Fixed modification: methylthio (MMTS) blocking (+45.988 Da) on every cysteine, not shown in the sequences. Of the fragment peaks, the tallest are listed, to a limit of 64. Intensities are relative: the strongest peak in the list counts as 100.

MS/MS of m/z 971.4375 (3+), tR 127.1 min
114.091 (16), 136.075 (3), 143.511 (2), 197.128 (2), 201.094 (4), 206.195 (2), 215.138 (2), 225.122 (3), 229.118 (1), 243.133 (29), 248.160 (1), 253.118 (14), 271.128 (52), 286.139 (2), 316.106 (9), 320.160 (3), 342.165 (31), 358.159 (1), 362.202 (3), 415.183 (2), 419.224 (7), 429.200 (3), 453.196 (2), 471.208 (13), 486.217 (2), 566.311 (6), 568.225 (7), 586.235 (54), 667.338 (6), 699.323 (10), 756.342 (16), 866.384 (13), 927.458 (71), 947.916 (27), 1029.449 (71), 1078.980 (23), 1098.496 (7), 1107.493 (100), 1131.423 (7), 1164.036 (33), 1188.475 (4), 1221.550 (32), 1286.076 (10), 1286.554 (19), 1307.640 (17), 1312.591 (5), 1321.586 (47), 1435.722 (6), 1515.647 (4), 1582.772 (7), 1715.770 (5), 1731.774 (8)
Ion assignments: 248.160 y2, 362.202 y4, 419.224 y5, 667.338 y7, 927.458 y9, 1307.640 y13, 1582.772 y15, 1731.774 y16, 866.384 y16^2, 947.916 y17^2, 1029.449 y18^2, 1078.980 y19^2, 1107.493 y20^2, 1164.036 y21^2, 1221.550 y22^2, 1286.076 y23^2, 1321.586 y24^2, 271.128 b2, 342.165 b3, 471.208 b4, 586.235 b5, 699.323 b6, 756.342 b7, 1098.496 y20-H2O^2, 1312.591 y24-H2O^2, 253.118 b2-H2O, 453.196 b4-H2O, 568.225 b5-H2O, 114.091 a1, 243.133 a2, 197.128 VP internal, 229.118 DL internal, 286.139 DLG internal, 320.160 GVY internal, 358.159 EDL internal, 415.183 EDLG internal, 429.200 AEDL internal, 136.075 imm(Y)
Assignment: (+42.01)-VEAEDLGVYYCFQGSHVPYTFGGGTK (0.85)
Precursor error: +2.5 ppm
Share of listed intensity explained: 91%
Cleavages seen: 16 of 25
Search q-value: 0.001
Measured neutral mass: 2911.291 Da

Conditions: Cleavage enzyme: trypsin. Data were collected on LTQ Orbitrap Elite.